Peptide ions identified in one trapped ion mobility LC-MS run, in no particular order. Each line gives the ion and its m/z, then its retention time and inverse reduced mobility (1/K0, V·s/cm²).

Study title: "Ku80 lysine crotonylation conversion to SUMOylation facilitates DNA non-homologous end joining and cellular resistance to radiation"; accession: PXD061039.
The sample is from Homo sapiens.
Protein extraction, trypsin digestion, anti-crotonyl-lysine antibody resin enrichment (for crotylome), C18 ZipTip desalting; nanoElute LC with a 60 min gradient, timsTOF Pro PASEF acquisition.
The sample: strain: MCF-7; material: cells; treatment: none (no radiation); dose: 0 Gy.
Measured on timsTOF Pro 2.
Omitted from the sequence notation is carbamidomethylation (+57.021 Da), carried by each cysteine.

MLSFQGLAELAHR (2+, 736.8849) RT 57.2 min; 1/K0 = 1.084
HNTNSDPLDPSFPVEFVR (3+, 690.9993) RT 58.1 min; 1/K0 = 0.862
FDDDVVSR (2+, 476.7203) RT 13.7 min; 1/K0 = 0.830
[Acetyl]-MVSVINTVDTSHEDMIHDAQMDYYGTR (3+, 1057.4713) RT 72.1 min; 1/K0 = 1.127
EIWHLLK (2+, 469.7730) RT 32.8 min; 1/K0 = 0.835
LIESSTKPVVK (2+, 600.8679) RT 7.6 min; 1/K0 = 0.953
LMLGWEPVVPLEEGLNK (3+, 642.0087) RT 79.6 min; 1/K0 = 0.929
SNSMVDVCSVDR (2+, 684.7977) RT 20.3 min; 1/K0 = 0.969
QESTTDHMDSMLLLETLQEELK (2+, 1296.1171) RT 80.2 min; 1/K0 = 1.332
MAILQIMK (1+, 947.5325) RT 47.3 min; 1/K0 = 1.186
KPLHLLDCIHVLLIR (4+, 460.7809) RT 58.8 min; 1/K0 = 0.852
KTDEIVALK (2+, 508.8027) RT 10.8 min; 1/K0 = 0.851
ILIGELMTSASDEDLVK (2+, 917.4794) RT 70.5 min; 1/K0 = 1.166
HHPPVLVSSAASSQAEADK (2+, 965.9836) RT 8.5 min; 1/K0 = 1.173
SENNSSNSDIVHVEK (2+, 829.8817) RT 7.3 min; 1/K0 = 1.057
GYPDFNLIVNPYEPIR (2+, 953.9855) RT 75.4 min; 1/K0 = 1.143
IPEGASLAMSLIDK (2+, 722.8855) RT 63.2 min; 1/K0 = 1.016
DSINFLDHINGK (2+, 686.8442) RT 40.5 min; 1/K0 = 0.972
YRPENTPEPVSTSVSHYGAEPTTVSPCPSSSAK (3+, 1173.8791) RT 27.1 min; 1/K0 = 1.132
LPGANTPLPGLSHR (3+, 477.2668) RT 28.6 min; 1/K0 = 0.825
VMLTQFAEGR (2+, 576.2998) RT 32.7 min; 1/K0 = 0.903
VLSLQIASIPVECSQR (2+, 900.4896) RT 59.0 min; 1/K0 = 1.126
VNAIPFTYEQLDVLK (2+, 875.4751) RT 72.2 min; 1/K0 = 1.120
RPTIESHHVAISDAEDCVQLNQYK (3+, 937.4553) RT 27.0 min; 1/K0 = 1.015
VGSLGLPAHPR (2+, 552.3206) RT 13.9 min; 1/K0 = 0.915
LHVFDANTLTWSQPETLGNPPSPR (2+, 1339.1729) RT 58.8 min; 1/K0 = 1.339
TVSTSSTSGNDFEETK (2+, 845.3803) RT 9.5 min; 1/K0 = 1.059
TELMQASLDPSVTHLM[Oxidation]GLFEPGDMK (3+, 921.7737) RT 74.4 min; 1/K0 = 1.009
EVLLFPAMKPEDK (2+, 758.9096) RT 44.9 min; 1/K0 = 1.058
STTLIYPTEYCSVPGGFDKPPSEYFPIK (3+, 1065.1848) RT 71.7 min; 1/K0 = 1.079
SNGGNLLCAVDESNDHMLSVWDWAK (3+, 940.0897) RT 77.7 min; 1/K0 = 1.016
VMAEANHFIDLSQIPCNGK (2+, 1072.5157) RT 47.4 min; 1/K0 = 1.258
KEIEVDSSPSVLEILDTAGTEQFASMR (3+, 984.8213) RT 78.7 min; 1/K0 = 1.040
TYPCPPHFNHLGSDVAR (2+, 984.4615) RT 24.6 min; 1/K0 = 1.152
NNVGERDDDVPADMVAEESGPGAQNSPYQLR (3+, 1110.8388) RT 43.3 min; 1/K0 = 1.050
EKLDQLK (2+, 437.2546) RT 3.7 min; 1/K0 = 0.800
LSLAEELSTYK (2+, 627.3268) RT 46.3 min; 1/K0 = 0.945
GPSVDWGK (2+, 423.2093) RT 12.1 min; 1/K0 = 0.768
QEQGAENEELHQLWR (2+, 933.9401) RT 28.7 min; 1/K0 = 1.120
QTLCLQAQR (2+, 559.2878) RT 12.0 min; 1/K0 = 0.894
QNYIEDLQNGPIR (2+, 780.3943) RT 42.7 min; 1/K0 = 1.034
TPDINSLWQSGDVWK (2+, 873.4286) RT 67.1 min; 1/K0 = 1.101
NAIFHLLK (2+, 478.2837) RT 30.3 min; 1/K0 = 0.858
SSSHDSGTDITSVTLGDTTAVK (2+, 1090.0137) RT 31.4 min; 1/K0 = 1.225
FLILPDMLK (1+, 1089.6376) RT 72.7 min; 1/K0 = 1.266
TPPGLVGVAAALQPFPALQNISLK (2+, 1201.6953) RT 84.7 min; 1/K0 = 1.306
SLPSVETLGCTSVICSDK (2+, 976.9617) RT 49.6 min; 1/K0 = 1.174
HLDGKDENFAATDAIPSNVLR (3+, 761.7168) RT 40.3 min; 1/K0 = 0.939
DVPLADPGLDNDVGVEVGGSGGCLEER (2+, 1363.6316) RT 61.1 min; 1/K0 = 1.335
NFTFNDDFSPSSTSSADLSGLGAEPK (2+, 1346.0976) RT 62.7 min; 1/K0 = 1.341
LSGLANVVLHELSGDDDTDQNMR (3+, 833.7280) RT 69.5 min; 1/K0 = 0.963
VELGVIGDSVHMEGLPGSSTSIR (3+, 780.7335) RT 58.2 min; 1/K0 = 0.944